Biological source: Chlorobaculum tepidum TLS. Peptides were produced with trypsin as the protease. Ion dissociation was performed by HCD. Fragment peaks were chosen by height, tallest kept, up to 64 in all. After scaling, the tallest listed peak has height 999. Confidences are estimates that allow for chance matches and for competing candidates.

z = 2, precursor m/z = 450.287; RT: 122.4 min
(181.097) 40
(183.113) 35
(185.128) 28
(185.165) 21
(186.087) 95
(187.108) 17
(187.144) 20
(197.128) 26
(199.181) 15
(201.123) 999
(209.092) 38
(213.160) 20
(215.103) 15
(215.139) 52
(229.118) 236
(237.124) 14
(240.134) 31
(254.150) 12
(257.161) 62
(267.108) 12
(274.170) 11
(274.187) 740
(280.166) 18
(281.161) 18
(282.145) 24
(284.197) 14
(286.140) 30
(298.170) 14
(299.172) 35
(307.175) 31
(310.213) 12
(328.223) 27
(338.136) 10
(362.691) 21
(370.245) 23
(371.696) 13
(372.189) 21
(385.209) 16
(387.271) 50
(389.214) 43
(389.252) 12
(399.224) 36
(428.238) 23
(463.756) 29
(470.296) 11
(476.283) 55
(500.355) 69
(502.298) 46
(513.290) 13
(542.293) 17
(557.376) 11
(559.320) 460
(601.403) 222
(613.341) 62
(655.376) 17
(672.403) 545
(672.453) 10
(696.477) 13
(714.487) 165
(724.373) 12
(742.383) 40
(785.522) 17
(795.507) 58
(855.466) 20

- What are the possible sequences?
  {"NALTLLVR": "near certain, 99%"}

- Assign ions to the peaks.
  186.09  b2
257.16  y2-NH3
274.19  y2
281.16  b3-H2O
282.15  b3-NH3
299.17  b3
310.21  internal LTL-H2O
328.22  internal LTL
370.25  y3-NH3
387.27  y3
500.36  y4
601.40  y5
696.48  y6-H2O
714.49  y6
785.52  y7
Probable second peptide in the scan: DILGLDVR (2+, m/z 450.76): b2 229.12, y3 389.21, b4 399.22, y4 502.30, y5 559.32, y6 672.40